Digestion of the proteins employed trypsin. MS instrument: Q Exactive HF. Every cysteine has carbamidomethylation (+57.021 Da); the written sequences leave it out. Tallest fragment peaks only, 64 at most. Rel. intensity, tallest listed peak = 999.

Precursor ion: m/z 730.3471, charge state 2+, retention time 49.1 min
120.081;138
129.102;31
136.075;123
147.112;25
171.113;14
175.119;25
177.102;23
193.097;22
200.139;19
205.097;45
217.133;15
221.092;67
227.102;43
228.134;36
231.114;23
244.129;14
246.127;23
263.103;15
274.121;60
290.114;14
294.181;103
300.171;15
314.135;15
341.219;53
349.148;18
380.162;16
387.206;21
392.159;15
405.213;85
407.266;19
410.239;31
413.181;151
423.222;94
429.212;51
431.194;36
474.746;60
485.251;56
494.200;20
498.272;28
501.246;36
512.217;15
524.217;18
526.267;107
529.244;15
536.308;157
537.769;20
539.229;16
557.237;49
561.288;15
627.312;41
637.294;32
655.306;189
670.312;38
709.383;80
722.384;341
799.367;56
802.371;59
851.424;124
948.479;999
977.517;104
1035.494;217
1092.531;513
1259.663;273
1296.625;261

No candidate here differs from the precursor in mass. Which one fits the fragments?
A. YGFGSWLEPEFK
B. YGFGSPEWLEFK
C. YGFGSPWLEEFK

B: YGFGSPEWLEFK. b and y ions matched in the spectrum: 9 for A, 12 for B and 10 for C.

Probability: 99%
Annotated peaks: 147.112 = y1 +K, 294.181 = y2 +F, 423.222 = y3 +E, 536.308 = y4 +L, 722.384 = y5 +W, 851.424 = y6 +E, 948.479 = y7 +P, 474.746 = y7++, 1092.531 = y9 +GS, 1296.625 = y11 +GF, 221.092 = b2 +YG, 512.217 = b5 +FGS, 129.102 = y1-H2O, 405.213 = y3-H2O, 537.769 = y9-H2O++, 494.200 = b5-H2O, 193.097 = a2, 177.102 = int. GF-CO, 205.097 = int. GF, 227.102 = int. PE, 300.171 = int. WL, 314.135 = int. SPE, 349.148 = int. GFGS, 413.181 = int. PEW, 429.212 = int. EWL, 526.267 = int. PEWL, 655.306 = int. PEWLE, 802.371 = int. PEWLEF, 120.081 = F immonium, 136.075 = Y immonium